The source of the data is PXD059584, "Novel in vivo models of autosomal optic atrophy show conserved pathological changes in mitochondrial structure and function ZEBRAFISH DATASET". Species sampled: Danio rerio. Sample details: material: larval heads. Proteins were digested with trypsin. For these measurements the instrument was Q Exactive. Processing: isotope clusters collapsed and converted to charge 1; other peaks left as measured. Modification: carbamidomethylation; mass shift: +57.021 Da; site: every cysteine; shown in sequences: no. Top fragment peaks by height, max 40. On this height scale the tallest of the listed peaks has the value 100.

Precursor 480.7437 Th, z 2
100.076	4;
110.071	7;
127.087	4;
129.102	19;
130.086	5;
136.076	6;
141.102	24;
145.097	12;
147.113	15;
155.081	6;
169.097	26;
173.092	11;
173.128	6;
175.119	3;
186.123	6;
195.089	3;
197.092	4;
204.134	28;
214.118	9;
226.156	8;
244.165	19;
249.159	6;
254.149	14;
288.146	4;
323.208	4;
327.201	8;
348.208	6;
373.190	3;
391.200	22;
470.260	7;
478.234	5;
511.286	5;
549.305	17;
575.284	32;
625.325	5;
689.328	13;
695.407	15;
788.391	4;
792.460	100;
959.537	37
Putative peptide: ATVNPSPM[Oxidation]K
How sure: firm, 99%
Alternative assignments: -
Calculated mass: 959.4746 Da | Mass error: -1.8 ppm | Protein's organism: Danio rerio
Fragment annotation: 129.102 = y(1)-H2O, 130.086 = y(1)-NH3, 145.097 = a(2), 147.113 = y(1), 155.081 = b(2)-H2O, 173.092 = b(2), 244.165 = a(3), 254.149 = b(3)-H2O, 288.146 = y(5)^2, 327.201 = y(3)-CH4SO, 373.190 = y(3)-H2O, 391.200 = y(3), 478.234 = y(4), 511.286 = y(5)-CH4SO, 575.284 = y(5), 625.325 = y(6)-CH4SO, 689.328 = y(6), 788.391 = y(7)